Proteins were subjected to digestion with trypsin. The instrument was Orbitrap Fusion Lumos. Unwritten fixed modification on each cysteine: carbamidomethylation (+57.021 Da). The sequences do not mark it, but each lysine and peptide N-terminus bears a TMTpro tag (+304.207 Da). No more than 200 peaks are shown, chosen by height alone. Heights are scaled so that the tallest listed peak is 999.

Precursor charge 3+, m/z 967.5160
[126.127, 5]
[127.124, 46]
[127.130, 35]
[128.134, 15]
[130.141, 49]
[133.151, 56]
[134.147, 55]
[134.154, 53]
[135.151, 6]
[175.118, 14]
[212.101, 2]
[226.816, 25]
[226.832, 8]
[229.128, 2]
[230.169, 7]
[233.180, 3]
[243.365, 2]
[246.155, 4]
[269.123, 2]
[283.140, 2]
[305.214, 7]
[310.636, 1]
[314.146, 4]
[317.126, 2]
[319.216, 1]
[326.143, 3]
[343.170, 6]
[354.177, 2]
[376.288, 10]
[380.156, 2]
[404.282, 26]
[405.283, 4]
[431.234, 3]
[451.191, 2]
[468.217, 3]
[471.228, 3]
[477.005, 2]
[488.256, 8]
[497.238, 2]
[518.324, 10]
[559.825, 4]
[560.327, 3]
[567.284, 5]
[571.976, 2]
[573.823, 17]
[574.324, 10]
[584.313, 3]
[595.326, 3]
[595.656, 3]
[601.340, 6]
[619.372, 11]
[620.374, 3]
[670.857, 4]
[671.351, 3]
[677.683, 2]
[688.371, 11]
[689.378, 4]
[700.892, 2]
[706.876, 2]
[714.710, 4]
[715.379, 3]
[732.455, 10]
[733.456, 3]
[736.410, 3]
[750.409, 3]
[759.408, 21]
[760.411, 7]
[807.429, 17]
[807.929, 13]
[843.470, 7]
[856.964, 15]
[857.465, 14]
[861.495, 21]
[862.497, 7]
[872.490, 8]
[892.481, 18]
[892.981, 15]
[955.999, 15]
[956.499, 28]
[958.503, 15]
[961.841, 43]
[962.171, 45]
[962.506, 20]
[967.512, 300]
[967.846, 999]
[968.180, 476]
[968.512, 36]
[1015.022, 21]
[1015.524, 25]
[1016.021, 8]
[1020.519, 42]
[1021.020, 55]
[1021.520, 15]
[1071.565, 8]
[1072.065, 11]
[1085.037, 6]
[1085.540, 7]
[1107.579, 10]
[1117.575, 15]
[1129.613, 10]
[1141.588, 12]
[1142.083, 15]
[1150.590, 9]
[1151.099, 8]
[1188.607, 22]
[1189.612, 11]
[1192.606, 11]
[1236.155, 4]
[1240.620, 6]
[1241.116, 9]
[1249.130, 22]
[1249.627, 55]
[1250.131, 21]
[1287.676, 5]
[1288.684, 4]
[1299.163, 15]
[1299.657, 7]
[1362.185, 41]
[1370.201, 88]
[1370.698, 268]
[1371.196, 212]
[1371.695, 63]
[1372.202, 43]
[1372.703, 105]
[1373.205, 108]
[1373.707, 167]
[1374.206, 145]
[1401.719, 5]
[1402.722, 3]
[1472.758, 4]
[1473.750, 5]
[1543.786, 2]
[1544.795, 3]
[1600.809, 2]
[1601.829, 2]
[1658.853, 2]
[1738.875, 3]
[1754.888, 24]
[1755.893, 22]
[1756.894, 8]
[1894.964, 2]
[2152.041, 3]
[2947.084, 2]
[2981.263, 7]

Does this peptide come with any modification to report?
No reportable modification.

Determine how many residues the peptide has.
Residue count: 26.

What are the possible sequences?
* VNTIEERPGGAANVAMNIASLGANAR, 99%

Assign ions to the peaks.
967.846: p^3+ 13C
968.180: p^3+ 13C2
967.512: p^3+
133.151: reporter
134.147: reporter
1249.627: y25^2+ 13C
1021.020: y21^2+ 13C
134.154: reporter
130.141: reporter
127.124: reporter
962.171: p-17^3+ 13C
961.841: p-17^3+
1020.519: y21^2+
968.512: p^3+ 13C3
127.130: reporter
956.499: y20^2+ 13C
404.282: b1
1015.524: b17^2+ 13C
1754.888: y19
1249.130: y25^2+
1188.607: y12
1755.893: y19 13C
759.408: y8
1015.022: b17^2+
1250.131: y25^2+ 13C2
861.495: b5
962.506: p-17^3+ 13C2
892.481: b15^2+
573.823: b7^2+
807.429: b13^2+
1021.520: y21^2+ 13C2
892.981: b15^2+ 13C
856.964: b14^2+
1142.083: y23^2+ 13C
128.134: reporter
955.999: y20^2+
1117.575: y11
857.465: b14^2+ 13C
175.118: y1
807.929: b13^2+ 13C
1141.588: y23^2+
688.371: y7
1189.612: y12 13C
619.372: b3
1072.065: b18^2+ 13C
732.455: b4
376.288: a1
1129.613: b7-17
574.324: b7^2+ 13C
518.324: b2
1150.590: b20^2+
1241.116: y25-17^2+ 13C
872.490: y9
1016.021: b17^2+ 13C2
1151.099: b20^2+ 13C
1071.565: b18^2+
1756.894: y19 13C2
488.256: y5
760.411: y8 13C
1085.540: y22^2+ 13C
305.214: whole tag
862.497: b5 13C
343.170: y3-17
135.151: reporter
1085.037: y22^2+
601.340: y6
1240.620: y25-17^2+
1401.719: y14
1287.676: y13
126.127: reporter
1473.750: y15 13C
246.155: y2
1288.684: y13 13C
670.857: b10-17^2+
1472.758: y15
689.378: y7 13C
314.146: GAAN internal
405.283: b1 13C
1402.722: y14 13C
471.228: y5-17
431.234: y4
2152.041: y22-17
584.313: y6-17
750.409: b12^2+
733.456: b4 13C
620.374: b3 13C
1544.795: y16 13C
468.217: PGGAAN internal
1600.809: y17
317.126: AMN internal
283.140: PGGA internal
1543.786: y16
212.101: PGG internal
354.177: PGGAA internal
229.128: y2-17

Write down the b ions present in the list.
b1, b2, b3, b4, b5, b7, b12, b13, b14, b15, b17, b18 and b20.